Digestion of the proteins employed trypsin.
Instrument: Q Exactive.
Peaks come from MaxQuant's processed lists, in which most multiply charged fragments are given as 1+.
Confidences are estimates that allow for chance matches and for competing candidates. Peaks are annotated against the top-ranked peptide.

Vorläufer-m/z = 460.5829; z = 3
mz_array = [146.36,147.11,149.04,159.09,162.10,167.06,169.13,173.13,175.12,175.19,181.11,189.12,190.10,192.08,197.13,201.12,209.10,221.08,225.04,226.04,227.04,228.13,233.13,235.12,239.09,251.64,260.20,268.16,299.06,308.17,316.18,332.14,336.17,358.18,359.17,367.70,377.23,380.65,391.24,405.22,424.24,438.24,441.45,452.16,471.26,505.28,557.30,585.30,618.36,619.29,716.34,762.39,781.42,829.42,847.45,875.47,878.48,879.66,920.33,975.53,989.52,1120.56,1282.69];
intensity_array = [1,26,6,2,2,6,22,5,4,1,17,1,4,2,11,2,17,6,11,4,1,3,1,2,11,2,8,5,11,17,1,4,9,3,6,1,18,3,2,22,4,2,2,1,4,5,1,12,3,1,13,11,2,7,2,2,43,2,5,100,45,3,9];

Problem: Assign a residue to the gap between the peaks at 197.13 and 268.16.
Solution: A residue mass of 71.04, that of alanine (A), matches the observed gap of 71.03.

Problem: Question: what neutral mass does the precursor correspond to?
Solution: 1378.727 Da, obtained as 3 × (m/z − 1.00728).

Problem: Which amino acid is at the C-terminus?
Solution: It is lysine (K).

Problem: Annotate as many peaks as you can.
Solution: 147.11 y(1) +K, 260.20 y(2) +I, 391.24 y(3) +M, 505.28 y(4) +N, 618.36 y(5) +I, 781.42 y(6) +Y, 878.48 y(7) +P, 975.53 y(8) +P, 1282.69 y(11) +VAH, 197.13 b(2) +PV, 268.16 b(3) +A, 405.22 b(4) +H, 251.64 b(5)^2+ +P, 762.39 b(7) +PY, 875.47 b(8) +I, 438.24 b(8)^2+, 989.52 b(9) +N, 1120.56 b(10) +M, 169.13 a(2), 377.23 a(4), 181.11 int AH-28, 209.10 int AH, 228.13 int IN, 235.12 int HP, 308.17 int VAH, 358.18 int PPY, 359.17 int INM, 471.26 int PPYI, 585.30 int PPYIN, 619.29 int PYINM

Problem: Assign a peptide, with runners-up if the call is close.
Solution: PVAHPPYINMIK 90%

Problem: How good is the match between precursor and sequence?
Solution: Error -11.8 ppm vs. calculated m/z 460.5883.